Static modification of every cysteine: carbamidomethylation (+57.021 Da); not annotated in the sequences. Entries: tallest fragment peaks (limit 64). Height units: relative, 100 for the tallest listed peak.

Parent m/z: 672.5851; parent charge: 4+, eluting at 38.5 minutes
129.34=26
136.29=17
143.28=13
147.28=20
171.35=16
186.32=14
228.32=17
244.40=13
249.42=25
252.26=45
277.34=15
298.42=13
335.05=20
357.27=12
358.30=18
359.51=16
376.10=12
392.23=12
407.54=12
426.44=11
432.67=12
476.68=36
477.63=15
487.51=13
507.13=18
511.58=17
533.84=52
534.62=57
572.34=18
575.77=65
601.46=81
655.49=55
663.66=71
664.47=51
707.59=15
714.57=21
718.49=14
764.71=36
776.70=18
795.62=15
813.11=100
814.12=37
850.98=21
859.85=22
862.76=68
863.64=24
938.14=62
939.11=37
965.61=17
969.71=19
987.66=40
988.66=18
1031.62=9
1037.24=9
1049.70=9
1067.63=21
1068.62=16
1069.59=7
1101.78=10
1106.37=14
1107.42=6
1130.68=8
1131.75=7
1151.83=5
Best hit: HNPQNCGLSQHLEDEDVVQIVKK
Assignment confidence: confident, 99%
Modified residues: only the fixed ones; Elemental formula: C113H183N35O39S; Intensity explained: 26%; Backbone bonds with an ion: 9 of 22; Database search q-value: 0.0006; Species: Arabidopsis thaliana; Neutral mass: 2686.311 Da; Order not fixed by the main ion series: P3-Q4, N5-Q10, H11-D16, I20-K22
Marked peaks:
m/z 147.28: y1+
m/z 487.51: y4+
m/z 244.40: y4++
m/z 714.57: y6+
m/z 407.54: y7++
m/z 776.70: y13++
m/z 1106.37: y19++
m/z 813.11: y21+++
m/z 850.98: y22+++
m/z 252.26: b2+
m/z 938.14: b16++
m/z 987.66: b17++
m/z 1037.24: b18++
m/z 357.27: y3-NH3+
m/z 795.62: y7-H2O+

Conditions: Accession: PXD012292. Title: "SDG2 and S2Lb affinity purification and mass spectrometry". Sample source (organism): Arabidopsis thaliana. Conditions of this sample: material: seedlings; time: 10 days old. The peptides come from proteins digested with trypsin. Measurements were performed with Orbitrap Fusion as the instrument. Low-resolution MS/MS; allow 0.5 m/z on fragment masses.